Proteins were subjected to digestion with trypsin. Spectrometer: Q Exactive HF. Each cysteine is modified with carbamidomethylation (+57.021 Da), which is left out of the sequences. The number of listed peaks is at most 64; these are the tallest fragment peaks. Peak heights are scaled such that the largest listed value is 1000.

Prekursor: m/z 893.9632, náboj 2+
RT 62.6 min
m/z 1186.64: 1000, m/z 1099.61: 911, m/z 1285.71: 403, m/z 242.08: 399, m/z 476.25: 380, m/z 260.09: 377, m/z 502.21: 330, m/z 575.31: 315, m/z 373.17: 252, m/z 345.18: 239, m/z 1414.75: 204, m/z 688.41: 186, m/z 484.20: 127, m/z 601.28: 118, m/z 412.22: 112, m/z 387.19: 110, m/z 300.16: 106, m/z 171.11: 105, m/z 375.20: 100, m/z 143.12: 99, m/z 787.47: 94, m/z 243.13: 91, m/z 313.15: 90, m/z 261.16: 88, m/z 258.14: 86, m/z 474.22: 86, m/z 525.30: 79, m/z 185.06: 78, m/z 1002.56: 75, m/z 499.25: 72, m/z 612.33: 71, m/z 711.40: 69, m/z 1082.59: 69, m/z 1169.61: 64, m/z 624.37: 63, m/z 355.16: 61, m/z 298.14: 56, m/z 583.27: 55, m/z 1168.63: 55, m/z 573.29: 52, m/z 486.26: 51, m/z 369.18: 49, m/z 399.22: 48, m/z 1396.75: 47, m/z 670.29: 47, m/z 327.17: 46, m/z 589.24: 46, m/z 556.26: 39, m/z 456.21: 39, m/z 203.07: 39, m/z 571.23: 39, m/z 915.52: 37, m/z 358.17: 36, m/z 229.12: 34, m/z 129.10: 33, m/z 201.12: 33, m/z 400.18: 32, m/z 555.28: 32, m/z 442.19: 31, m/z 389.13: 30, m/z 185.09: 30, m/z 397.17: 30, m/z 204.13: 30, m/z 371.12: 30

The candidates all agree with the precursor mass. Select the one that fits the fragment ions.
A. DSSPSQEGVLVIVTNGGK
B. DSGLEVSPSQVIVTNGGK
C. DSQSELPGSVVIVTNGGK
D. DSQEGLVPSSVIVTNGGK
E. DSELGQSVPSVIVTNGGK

B
The number of matched b and y ions is 8 for A, 17 for B, 8 for C, 8 for D and 10 for E.

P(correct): 99%
Peak annotations:
y_12	1186.64
y_11	1099.61
y_13	1285.71
b_3-H2O	242.08
y_5	476.25
b_3	260.09
b_5	502.21
y_6	575.31
b_4	373.17
a_4	345.18
y_14	1414.75
b_5-H2O	484.20
b_6	601.28
internal PSQV	412.22
internal SGLE	387.19
internal GLE	300.16
internal GL	171.11
y_4	375.20
internal GL-CO	143.12
y_8	787.47
internal LE	243.13
internal PSQ	313.15
y_3	261.16
internal SGL	258.14
a_5	474.22
internal PSQVI	525.30
b_2-H2O	185.06
y_10	1002.56
y_11-NH3	1082.59
y_12-NH3	1169.61
internal PSQVIV	624.37
b_4-H2O	355.16
b_6-H2O	583.27
y_12-H2O	1168.63
a_6	573.29
internal GLEV	399.22
y_14-H2O	1396.75
b_2	203.07
y_9	915.52
y_4-NH3	358.17
internal EV	229.12
y_1-H2O	129.10
internal VT	201.12
internal SPSQ	400.18
internal SP	185.09
y_2	204.13